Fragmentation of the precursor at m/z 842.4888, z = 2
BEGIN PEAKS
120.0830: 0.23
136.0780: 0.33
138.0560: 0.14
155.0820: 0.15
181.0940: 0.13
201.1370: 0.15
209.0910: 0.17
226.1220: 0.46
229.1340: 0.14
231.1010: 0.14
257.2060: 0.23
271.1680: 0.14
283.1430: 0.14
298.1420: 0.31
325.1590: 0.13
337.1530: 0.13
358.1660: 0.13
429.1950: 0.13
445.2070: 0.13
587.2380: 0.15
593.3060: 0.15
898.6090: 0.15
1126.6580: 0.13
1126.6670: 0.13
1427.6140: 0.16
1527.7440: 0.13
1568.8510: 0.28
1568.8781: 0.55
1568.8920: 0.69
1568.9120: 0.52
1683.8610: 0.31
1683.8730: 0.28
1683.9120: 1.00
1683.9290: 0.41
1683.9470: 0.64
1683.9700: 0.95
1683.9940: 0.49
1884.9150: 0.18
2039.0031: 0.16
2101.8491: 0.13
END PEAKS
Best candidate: DVTEIDILVKNRGVL
Confidence in the match: 90%
Theoretical neutral mass: 1682.9567 Da
Backbone bonds with an ion: 5 of 14
Observed mass: 1682.963 Da
Order not fixed by the main ion series: V2-E4, D6-I7, L8-K10, N11-L15
Identified fragments: y(14) 1568.9120, parent 1683.9940, b(3)-H2O 298.1420, y(8) 898.6090, b(10) 1126.6580, y(10) 1126.6670, b(4) 445.2070

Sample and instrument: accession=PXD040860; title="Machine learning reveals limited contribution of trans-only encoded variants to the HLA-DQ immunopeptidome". Taxonomy: Homo sapiens. Sample details: run type: fraction series; strain: IHW09072; material: HLA-homozygous B lymphoblastoid cells; medium: RPMI with 15% fetal bovine serum and sodium pyruvate; extract: HLA-DQ-bound peptides (SPVL3 antibody affinity eluate); fraction: RP-HPLC fraction 24. Prep note: protease digestion skipped. Instrument of acquisition: TripleTOF 5600.